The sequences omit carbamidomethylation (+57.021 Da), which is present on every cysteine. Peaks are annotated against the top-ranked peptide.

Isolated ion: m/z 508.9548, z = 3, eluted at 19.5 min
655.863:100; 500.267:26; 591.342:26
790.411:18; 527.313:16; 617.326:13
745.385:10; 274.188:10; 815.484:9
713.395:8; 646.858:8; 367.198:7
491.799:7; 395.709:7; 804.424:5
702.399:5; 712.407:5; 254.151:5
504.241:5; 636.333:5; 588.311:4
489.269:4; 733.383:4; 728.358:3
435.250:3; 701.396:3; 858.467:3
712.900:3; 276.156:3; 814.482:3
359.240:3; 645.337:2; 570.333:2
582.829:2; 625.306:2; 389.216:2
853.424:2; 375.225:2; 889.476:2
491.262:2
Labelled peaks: 359.24 -> y3, 435.25 -> y8 2+, 491.80 -> y9 2+, 527.31 -> y10 2+, 582.83 -> y11-NH3 2+, 591.34 -> y11 2+, 646.86 -> y12-H2O 2+, 655.86 -> y12 2+, 712.41 -> y13 2+, 713.40 -> y7
Peptide call: TIEQALRPGAEAIR (99%)
Mods: none | Formula: C65H113N21O21 | Bond coverage: 8 of 13 | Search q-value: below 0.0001 | From protein: histidine kinase (MXAN_2785, Q1D8M1) | Residues: 489-502 | Protein's organism: Myxococcus xanthus | Neutral mass: 1523.843 Da
Probable co-eluting peptide: QVGPFNVEK (2+), giving 276.16 -> y2, 375.23 -> y3, 489.27 -> y4, 636.33 -> y5, 790.41 -> y7, 889.48 -> y8

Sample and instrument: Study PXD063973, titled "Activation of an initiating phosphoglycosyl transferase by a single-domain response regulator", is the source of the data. The origin of the sample is Myxococcus xanthus DK 1622. Sample conditions: strain: DK1622 background; material: cells. The digest was prepared with trypsin. MS/MS on Orbitrap Exploris 480, fragmentation by HCD.